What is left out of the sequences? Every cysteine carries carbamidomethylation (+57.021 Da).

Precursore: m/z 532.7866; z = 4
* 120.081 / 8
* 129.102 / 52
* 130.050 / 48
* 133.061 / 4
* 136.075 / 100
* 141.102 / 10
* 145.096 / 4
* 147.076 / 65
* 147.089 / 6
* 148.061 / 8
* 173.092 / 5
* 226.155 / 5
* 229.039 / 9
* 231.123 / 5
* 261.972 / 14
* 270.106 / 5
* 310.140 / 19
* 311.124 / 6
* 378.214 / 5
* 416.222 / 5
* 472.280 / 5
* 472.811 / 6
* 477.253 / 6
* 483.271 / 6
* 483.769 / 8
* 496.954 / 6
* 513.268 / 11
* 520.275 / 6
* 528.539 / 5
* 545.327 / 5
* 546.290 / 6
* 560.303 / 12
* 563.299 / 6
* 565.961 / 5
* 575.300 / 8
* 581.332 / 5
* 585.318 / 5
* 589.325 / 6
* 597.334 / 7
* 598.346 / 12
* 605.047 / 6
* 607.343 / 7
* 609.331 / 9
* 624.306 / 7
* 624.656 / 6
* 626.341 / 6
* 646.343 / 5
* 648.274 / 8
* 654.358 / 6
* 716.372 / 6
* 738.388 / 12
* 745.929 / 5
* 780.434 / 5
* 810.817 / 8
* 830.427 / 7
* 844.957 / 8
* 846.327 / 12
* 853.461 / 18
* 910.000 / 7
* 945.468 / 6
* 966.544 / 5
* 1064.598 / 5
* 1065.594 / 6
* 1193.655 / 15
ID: KTLEHKEVVEPKDTAIYQ, probable, 90%
Modified residues: none | Molecular formula: C95H154N24O31 | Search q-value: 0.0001 | Source protein: Microtubule-associated protein 1A (MAP1A, P78559) | Position in protein: 1372-1389 | Neutral mass: 2127.117 Da
Fragment assignments:
- 147.076: y1 +Q
- 310.140: y2 +Y
- 472.280: b4
- 609.331: b5 +H
- 483.271: b8 2+ +KEV
- 1064.598: b9 +V
- 1193.655: b10 +E
- 597.334: b10 2+
- 853.461: b15 2+
- 910.000: b16 2+ +I
- 130.050: y1-NH3
- 844.957: b15-NH3 2+
- 528.539: prec-NH3 4+
- 145.096: internal TA-CO
- 173.092: internal TA
- 226.155: internal PK
- 513.268: internal PKDTA
- 136.075: imm. Y
- 1065.594: b9 isotope

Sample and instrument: Species of origin: Homo sapiens. Sarkosyl-insoluble pellets from frontal cortex of Alzheimer's disease brains were analysed by quantitative proteomics to measure amyloid-beta and tau peptides and their modifications. All runs are from AD brains; there is no control group. Recorded for this sample: material: frontal cortex; clinical group: Alzheimer's disease. Enzymatic digestion was performed using Lys-N. The instrument was Orbitrap Eclipse, and the fragmentation method was HCD.